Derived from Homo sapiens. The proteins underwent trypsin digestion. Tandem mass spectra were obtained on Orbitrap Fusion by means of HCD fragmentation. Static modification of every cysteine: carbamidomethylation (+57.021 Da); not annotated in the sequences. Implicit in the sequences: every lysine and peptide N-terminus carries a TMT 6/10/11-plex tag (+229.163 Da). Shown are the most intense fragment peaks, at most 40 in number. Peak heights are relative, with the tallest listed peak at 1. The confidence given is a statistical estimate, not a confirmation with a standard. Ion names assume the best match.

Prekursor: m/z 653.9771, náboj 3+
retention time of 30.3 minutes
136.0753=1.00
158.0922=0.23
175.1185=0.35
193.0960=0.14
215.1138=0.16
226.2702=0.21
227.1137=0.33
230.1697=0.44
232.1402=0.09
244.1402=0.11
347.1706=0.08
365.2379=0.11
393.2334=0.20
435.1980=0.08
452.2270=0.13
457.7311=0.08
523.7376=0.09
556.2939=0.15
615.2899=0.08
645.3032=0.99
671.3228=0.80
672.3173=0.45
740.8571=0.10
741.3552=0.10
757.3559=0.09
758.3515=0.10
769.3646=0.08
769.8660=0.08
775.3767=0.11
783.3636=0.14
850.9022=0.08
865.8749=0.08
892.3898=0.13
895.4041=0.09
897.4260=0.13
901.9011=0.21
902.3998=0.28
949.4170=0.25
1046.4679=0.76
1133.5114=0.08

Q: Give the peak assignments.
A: {"y(1)": 175.1185, "y(2)": 232.1402, "y(4)": 452.2270, "y(5)": 615.2899, "y(8)": 892.3898, "y(9)": 949.4170, "y(10)": 1046.4679, "y(10)^2+": 523.7376, "y(12)^2+": 645.3032, "b(1)": 393.2334, "b(2)": 556.2939, "b(3)": 671.3228, "b(4)": 758.3515, "b(5)^2+": 457.7311, "b(12)^2+": 783.3636, "y(1)-NH3": 158.0922, "y(2)-NH3": 215.1138, "y(4)-NH3": 435.1980, "b(5)-NH3": 897.4260, "a(1)": 365.2379, "int SR": 244.1402, "imm(Y)": 136.0753, "intact tag": 230.1697}

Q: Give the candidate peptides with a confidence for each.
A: YYDSRPGGYGYGYGR (confidence 99%)

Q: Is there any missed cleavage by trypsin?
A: There are none.

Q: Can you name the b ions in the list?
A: b1, b2, b3, b4, b5 and b12.

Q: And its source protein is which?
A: RNA-binding protein 3 (RBM3, P98179), residues 117 to 131.